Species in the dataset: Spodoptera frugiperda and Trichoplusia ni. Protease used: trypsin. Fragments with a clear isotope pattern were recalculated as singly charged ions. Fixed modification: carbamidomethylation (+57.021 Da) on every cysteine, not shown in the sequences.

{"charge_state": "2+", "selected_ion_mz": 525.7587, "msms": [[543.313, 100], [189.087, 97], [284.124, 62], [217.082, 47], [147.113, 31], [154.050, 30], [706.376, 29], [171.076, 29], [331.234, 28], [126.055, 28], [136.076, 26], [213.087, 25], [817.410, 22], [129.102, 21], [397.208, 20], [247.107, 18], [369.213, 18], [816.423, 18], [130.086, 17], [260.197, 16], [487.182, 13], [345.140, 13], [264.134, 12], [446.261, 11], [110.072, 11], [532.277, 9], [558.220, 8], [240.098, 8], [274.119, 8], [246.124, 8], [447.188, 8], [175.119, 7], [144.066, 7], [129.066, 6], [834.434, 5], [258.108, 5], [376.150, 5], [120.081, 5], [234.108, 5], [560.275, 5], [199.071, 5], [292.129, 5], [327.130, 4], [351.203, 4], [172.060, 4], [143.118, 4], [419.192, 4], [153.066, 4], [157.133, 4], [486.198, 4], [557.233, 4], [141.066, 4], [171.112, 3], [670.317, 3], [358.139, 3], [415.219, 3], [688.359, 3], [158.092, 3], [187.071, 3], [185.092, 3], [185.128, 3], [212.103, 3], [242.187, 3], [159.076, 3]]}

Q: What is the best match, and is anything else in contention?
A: SEQYPDALK (0.99)

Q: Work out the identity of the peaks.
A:
147.113  y(1)
260.197  y(2)
331.234  y(3)
446.261  y(4)
543.313  y(5)
706.376  y(6)
834.434  y(7)
217.082  b(2)
345.140  b(3)
129.102  y(1)-H2O
130.086  y(1)-NH3
242.187  y(2)-H2O
816.423  y(7)-H2O
817.410  y(7)-NH3
199.071  b(2)-H2O
327.130  b(3)-H2O
189.087  a(2)
157.133  AL-CO internal
159.076  DA-CO internal
185.092  PD-CO internal
185.128  AL internal
187.071  DA internal
213.087  PD internal
240.098  EQ-H2O internal
258.108  EQ internal
264.134  QY-CO internal
284.124  PDA internal
292.129  QY internal
376.150  YPD internal
397.208  PDAL internal
447.188  YPDA internal
136.076  immonium Y

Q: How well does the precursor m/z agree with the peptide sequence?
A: The m/z calculates to 525.7587, so the error is -0.1 ppm.

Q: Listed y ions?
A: y1, y2, y3, y4, y5, y6 and y7.

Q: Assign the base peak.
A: The ion at m/z 543.313 is y(5), corresponding to the last 5 residues (PDALK), charge 1+.